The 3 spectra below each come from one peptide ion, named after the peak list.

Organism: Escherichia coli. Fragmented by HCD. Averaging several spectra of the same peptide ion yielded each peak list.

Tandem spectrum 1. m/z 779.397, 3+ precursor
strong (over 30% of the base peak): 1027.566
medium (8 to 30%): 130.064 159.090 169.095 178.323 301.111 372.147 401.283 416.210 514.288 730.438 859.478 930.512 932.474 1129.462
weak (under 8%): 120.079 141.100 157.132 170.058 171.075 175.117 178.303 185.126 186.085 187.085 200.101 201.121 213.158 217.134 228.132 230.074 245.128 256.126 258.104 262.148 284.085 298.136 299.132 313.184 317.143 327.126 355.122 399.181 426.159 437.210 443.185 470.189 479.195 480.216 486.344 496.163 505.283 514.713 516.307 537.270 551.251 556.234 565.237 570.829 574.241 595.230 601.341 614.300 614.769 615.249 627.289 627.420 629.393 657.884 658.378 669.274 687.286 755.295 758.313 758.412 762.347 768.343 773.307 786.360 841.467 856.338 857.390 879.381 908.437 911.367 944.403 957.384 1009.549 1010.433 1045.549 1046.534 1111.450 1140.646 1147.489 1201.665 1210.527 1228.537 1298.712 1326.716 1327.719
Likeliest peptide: STQVYGQDV(+31.99)WLPAETLDLIR
How sure: almost certain
Other candidates: none close
Theoretical neutral mass: 2335.1696 Da
Order taken from the database: S1-Q3, Y5-D8
Fragment ions: 141.100: internal-PA-CO | 159.090: imm W | 169.095: internal-PA | 171.075: b2-H2O | 175.117: y1 | 186.085: internal-GQ | 228.132: internal-QV | 298.136: internal-PAE | 299.132: b3-H2O | 301.111: internal-GQD | 317.143: b3 | 399.181: b4-NH3 | 401.283: y3 | 416.210: b4 | 505.283: y9-H2O(2+) | 514.288: y9(2+) | 516.307: y4 | 570.829: y10(2+) | 627.289: internal-PAETLD | 629.393: y5 | 730.438: y6 | 841.467: y7-H2O | 859.478: y7 | 879.381: b8 | 930.512: y8 | 1009.549: y9-H2O | 1010.433: b9 | 1027.566: y9 | 1140.646: y10 | 1326.716: y11 | 1327.719: y11 13C

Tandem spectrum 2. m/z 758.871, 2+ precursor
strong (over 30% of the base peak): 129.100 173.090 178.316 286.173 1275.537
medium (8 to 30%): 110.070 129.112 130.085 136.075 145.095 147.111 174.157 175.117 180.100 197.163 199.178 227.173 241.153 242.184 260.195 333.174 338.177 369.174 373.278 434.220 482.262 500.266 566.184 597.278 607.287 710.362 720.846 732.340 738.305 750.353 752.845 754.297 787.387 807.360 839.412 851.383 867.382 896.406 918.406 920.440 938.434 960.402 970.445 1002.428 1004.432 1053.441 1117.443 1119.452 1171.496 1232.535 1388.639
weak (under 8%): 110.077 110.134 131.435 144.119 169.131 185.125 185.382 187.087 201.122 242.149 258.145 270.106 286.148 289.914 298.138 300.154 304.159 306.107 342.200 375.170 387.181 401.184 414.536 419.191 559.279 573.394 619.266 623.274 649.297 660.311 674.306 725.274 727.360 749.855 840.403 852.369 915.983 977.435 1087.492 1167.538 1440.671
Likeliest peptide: KISW(+31.99)MEIYTGEK
How sure: highly likely
Other candidates: KISWM(+31.99)EIYTGEK, less likely
Theoretical neutral mass: 1515.7279 Da
Order taken from the database: S3-W4, G10-E11
Fragment ions for the leading candidate: 129.100: y1-H2O | 130.085: y1-NH3 | 136.075: imm Y | 147.111: y1 | 242.184: b2 | 258.145: y2-H2O | 333.174: y3 | 401.184: internal-ISW(+31.99)-H2O | 419.191: internal-ISW(+31.99) | 434.220: y4 | 566.184: internal-SW(+31.99)ME | 597.278: y5 | 660.311: b5-H2O | 710.362: y6 | 749.855: p-H2O(2+) | 750.353: p-NH3(2+) | 807.360: b6 | 839.412: y7 | 840.403: y7 13C | 920.440: b7 | 970.445: y8 | 1167.538: b9-NH3 | 1171.496: y9-NH3 | 1275.537: y10 | 1388.639: y11

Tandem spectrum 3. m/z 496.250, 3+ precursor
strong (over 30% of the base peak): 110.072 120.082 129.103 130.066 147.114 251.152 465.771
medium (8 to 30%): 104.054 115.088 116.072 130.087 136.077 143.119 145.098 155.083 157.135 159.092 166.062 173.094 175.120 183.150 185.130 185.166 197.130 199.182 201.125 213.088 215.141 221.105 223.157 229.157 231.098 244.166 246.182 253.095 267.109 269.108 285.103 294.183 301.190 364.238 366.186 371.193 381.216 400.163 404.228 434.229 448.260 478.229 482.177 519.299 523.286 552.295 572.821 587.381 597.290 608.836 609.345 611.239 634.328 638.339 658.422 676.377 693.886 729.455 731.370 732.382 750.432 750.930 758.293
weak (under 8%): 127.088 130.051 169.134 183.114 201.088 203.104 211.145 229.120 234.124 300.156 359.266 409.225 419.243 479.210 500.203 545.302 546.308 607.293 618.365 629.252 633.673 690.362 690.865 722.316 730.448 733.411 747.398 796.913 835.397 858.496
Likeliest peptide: HMGWT(+15.99)EAADLIVK
How sure: almost certain
Other candidates: none close
Theoretical neutral mass: 1485.7286 Da
Order taken from the database: H1-M2, G3-T5, D9-L10
Fragment ions: 104.054: imm M | 110.072: imm H | 129.103: y1-H2O | 130.087: y1-NH3 | 147.114: y1 | 159.092: imm W | 229.157: y2-NH3 | 246.182: y2 | 269.108: b2 | 300.156: internal-ADL | 359.266: y3 | 371.193: internal-AADL | 587.381: y5 | 611.239: b5-H2O | 629.252: b5 | 658.422: y6 | 729.455: y7 | 730.448: y7 13C | 758.293: b6 | 858.496: y8